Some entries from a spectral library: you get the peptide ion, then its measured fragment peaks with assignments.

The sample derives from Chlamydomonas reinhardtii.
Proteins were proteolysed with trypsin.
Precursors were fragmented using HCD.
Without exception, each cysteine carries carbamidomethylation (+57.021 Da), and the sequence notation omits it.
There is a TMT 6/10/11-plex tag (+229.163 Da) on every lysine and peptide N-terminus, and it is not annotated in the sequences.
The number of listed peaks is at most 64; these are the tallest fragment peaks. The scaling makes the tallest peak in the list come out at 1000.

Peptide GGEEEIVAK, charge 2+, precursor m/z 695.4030
[
110.0709 44
115.0862 34
118.9451 31
120.0802 47
136.0751 33
158.0919 31
173.1483 42
175.1177 118
175.1553 41
176.1585 74
188.1586 44
221.2503 32
230.1689 1000 "whole tag"
244.0347 29
248.1809 46
287.1902 54 "b1"
330.2315 48 "y4++"
332.6258 34
344.2109 33 "b2"
346.2574 37
351.2198 42
358.2278 160
365.9230 28
376.2737 550 "y1"
396.8641 30
412.1432 33
429.1716 42
445.2579 74 "a3"
447.3099 449 "y2"
473.2527 144 "b3"
475.3419 574
546.3772 271 "y3"
558.3062 76
574.3008 50 "a4"
590.3685 68
591.7114 38
602.2966 80 "b4"
659.4626 77 "y4"
663.3638 523
671.3912 58
686.3913 41 "precursor-H2O++"
701.4377 69
703.3448 148 "a5"
719.4130 49
731.3345 580 "b5"
788.5071 38 "y5"
800.4316 125
816.4264 119 "a6"
823.0461 37
844.4205 451 "b6"
897.5565 41
915.4552 288
917.5468 77 "y6"
943.4888 336 "b7"
946.5182 61
1014.5290 192 "b8"
1032.5433 39
1041.1044 39
1160.6354 133
1168.6033 51
1217.6720 59
1231.6700 136
1232.6691 593
1258.2455 42
]
Chance of being right: 99%

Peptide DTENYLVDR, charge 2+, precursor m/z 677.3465
[
112.0866 104 "immonium R-NH3"
115.0863 22
116.0702 61
120.0803 18
136.0752 283 "immonium Y"
157.1077 21 "y1-H2O"
158.0552 25
158.0917 114 "y1-NH3"
170.0805 18
175.1103 16
175.1182 1000 "y1"
175.1553 36
188.1586 41
198.0752 123
213.0861 21
230.1693 259 "whole tag"
244.6481 20
248.1797 49
255.1075 23
272.1703 22
273.1180 111 "y2-NH3"
273.2109 52
278.1108 18 "NY internal"
290.1448 51 "y2"
316.1601 42
345.1422 64
345.1955 187 "b1"
372.1854 24 "y3-NH3"
376.2738 64
389.2120 24 "y3"
391.1963 19 "NYL internal"
414.1638 40
418.2480 18 "a2"
446.2425 65 "b2"
477.3235 19
502.2970 52 "y4"
507.3210 18
547.2910 57 "a3"
560.2784 42
575.2849 94 "b3"
577.3067 494
577.3514 23
661.3325 22 "a4"
665.3603 53 "y5"
668.3362 49 "precursor-H2O++"
689.3269 544 "b4"
762.3738 41 "y6-NH3"
779.4004 120 "y6"
824.3957 151 "a5"
852.3887 436 "b5"
908.4391 51 "y7"
937.4778 44 "a6"
946.6718 18
946.7560 18
965.4727 185 "b6"
1009.4908 285 "y8"
1064.5415 54 "b7"
1124.5177 62
1178.5330 25
1179.5667 152 "b8"
1181.5392 19
1195.5590 57
1196.5541 215
1197.5557 249
]
Chance of being right: 99%